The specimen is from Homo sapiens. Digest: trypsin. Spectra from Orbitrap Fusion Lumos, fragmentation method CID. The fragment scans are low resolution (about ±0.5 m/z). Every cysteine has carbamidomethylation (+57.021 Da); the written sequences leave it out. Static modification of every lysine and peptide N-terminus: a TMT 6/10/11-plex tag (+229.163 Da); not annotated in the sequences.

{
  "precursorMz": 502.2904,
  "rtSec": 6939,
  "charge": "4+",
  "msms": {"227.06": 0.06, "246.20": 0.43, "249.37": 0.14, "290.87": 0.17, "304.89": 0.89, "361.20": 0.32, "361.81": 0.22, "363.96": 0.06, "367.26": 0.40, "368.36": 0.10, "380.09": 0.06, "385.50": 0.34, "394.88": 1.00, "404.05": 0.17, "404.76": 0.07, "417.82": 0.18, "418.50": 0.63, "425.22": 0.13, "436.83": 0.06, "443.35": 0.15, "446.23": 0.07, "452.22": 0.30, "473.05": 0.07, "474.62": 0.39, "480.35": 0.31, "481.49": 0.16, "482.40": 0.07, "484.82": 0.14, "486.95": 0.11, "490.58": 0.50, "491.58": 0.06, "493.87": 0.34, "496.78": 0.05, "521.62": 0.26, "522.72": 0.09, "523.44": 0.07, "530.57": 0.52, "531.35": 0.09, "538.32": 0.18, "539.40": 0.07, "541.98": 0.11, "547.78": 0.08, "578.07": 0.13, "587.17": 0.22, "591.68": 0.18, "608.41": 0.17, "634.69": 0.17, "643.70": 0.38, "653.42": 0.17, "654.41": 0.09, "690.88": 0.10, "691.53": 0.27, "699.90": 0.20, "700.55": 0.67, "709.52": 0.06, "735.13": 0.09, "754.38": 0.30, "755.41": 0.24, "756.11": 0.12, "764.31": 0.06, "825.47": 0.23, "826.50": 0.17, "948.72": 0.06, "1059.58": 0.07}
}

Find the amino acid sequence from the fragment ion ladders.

Neutral precursor mass: 2005.132 Da, from m/z 502.2904 at charge 4+.

y series, C-terminal residue first, counted from water plus a proton (19.018):
y? 425.22: +406.20 = an unassigned stretch
y? 538.32: +113.10 = L/I
y? 653.42: +115.10 = D
y? 754.38: +100.96 = T
y? 825.47: +71.09 = A
y? 1059.58: +234.11 = a gap, perhaps A + Y, or F + S, or H + P, or M(+15.99) + S
From the end of the y ladder to the whole peptide (MH+): 946.56 = an unassigned stretch

For the b series, read from the N-terminus and start from a proton (1.007):
b1 367.26: +366.25 = H with the terminal +229.16
b2 480.35: +113.09 = L/I
b3 608.41: +128.06 = Q

Across the two ladders, b 608.41 to the complement of y 1059.58: 339.16 = an unassigned stretch

Partial sequence: HLQ(339.16 Da)(234.11 Da)ATDL(406.20 Da). Mass does not tell L from I, so L stands for either.

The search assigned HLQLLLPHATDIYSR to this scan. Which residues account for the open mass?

Gap 339.16 -> LLL (339.252)
Gap 234.11 -> PH (234.112)
Gap 406.20 -> YSR (406.196)
The whole peptide comes to 2005.131 Da, against 2005.132 measured.

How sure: confident
Peaks accounted for: b3++ 304.89 | b4++ 361.20 | b1 367.26 | b1 13C 368.36 | b8+++ 394.88 | b5++ 417.82 | y3 425.22 | b10+++ or a2 452.22 | b6++ 474.62 | b2 480.35 | b11+++ 490.58 | y9++ 530.57 | y4 538.32 | y4 13C 539.40 | y10-H2O++ 578.07 | y10++ 587.17 | b8++ 591.68 | b3 608.41 | y11++ 643.70 | y5 653.42 | y5 13C 654.41 | y12-H2O++ 690.88 | y12++ 699.90 | b11++ 735.13 | y6 754.38 | y7 825.47 | y9 1059.58